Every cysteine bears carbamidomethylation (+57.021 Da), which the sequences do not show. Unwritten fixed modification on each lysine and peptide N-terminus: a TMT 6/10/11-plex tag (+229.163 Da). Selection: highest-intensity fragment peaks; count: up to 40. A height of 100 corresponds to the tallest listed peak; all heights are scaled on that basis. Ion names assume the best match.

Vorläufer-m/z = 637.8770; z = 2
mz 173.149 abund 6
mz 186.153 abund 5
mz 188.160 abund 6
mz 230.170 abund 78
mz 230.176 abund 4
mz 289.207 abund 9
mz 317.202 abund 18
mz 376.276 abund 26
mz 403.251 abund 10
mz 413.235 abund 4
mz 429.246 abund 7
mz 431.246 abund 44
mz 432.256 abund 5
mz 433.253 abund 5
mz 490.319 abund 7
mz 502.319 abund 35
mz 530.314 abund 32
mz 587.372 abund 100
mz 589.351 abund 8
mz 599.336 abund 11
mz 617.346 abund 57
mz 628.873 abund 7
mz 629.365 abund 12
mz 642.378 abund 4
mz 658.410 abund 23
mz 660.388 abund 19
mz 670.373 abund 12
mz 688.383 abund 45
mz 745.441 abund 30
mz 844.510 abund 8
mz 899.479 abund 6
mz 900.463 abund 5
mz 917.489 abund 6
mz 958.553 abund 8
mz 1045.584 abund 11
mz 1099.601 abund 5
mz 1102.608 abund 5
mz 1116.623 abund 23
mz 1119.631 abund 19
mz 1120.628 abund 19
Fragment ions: 376.276 -> y1 +K; 490.319 -> y2 +N; 587.372 -> y3 +P; 658.410 -> y4 +A; 745.441 -> y5 +S; 844.510 -> y6 +V; 958.553 -> y7 +N; 317.202 -> b1 +S; 431.246 -> b2 +N; 530.314 -> b3 +V; 617.346 -> b4 +S; 688.383 -> b5 +A; 899.479 -> b7 +PN; 413.235 -> b2-H2O; 599.336 -> b4-H2O; 670.373 -> b5-H2O; 289.207 -> a1; 403.251 -> a2; 502.319 -> a3; 589.351 -> a4; 660.388 -> a5; 628.873 -> prec-H2O++; 629.365 -> prec-NH3++; 230.170 -> intact tag
Rank 1: SNVSAPNK (prob. 99%)
Elemental formula: C49[13C]8H97N13[15N]2O17 | Calculated mass: 1273.7396 Da | Bonds covered: 7 of 7 | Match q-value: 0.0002 | Precursor neutral mass: 1273.739 Da | Residues whose order the peaks leave open: none

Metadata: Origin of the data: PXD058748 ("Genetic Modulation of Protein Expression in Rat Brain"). The sample is from Rattus norvegicus. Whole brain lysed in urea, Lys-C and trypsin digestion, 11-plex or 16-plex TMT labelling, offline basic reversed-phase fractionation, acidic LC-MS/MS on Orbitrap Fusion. The digestion used trypsin. Which instrument and fragmentation? Orbitrap Fusion and HCD.